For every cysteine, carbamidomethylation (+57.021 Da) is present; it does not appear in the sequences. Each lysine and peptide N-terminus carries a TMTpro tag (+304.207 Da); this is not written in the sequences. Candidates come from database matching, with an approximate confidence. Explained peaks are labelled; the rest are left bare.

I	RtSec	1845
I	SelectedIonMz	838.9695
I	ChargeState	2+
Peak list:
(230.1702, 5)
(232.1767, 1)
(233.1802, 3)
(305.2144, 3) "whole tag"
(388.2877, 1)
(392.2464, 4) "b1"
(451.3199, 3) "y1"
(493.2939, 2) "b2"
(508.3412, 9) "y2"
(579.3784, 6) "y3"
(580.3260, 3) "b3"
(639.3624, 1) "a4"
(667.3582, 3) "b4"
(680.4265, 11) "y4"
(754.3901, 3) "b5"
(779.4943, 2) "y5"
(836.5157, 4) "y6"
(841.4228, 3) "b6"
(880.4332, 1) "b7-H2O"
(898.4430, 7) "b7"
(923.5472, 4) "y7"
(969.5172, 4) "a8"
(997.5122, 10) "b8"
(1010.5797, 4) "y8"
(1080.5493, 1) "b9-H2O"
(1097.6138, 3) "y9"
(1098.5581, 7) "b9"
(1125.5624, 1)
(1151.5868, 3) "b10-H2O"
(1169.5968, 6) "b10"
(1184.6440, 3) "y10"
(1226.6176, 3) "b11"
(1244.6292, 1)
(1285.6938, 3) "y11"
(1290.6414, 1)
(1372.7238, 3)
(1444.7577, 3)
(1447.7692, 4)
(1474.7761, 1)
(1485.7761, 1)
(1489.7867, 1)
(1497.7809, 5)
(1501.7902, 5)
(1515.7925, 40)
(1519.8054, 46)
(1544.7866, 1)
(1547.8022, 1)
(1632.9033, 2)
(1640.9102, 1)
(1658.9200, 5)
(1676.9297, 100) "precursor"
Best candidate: STSSSSGVTAGK [99%]
Mods: only the fixed ones
Theoretical neutral mass: 1675.9238 Da
Explained intensity: 62%
Protein's organism: Rattus norvegicus
Order not fixed by the main ion series: none

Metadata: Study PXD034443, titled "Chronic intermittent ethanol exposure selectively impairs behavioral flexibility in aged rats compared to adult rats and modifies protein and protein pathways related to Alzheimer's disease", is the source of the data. The sample originates from Rattus norvegicus. Recorded for this sample: material: hippocampus; time: aged (70 weeks old at start); tmt mix: ethanol gavage and water gavage rats; fraction: 4. Protease used: trypsin. Instrument = Q Exactive HF.